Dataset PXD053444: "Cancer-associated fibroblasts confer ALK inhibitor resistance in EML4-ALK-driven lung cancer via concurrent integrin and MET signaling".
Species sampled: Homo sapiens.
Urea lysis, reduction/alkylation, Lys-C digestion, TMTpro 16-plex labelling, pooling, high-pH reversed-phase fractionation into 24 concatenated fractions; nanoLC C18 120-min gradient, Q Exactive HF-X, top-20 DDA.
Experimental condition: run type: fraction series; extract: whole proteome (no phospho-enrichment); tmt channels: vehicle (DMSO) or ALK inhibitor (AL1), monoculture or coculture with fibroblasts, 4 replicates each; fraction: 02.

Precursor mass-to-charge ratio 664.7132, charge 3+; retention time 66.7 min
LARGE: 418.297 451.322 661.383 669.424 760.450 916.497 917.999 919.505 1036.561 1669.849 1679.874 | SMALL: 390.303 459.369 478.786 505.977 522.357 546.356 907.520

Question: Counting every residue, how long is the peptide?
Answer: A total of 11 residues.

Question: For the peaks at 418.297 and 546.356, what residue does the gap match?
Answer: Subtraction gives 128.059, which matches the residue mass of glutamine (Q) (128.059).

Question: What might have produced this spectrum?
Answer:
1. (+304.21)-LQDVFEMRFAK(+304.21) [99%]

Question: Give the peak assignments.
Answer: 451.322 = y1+, 522.357 = y2+, 669.424 = y3+, 478.786 = y5++, 418.297 = b1+, 546.356 = b2+, 661.383 = b3+, 760.450 = b4+, 907.520 = b5+, 1036.561 = b6+, 390.303 = a1+

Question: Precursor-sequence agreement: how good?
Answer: We calculate m/z 664.7126, so the error is +0.9 ppm.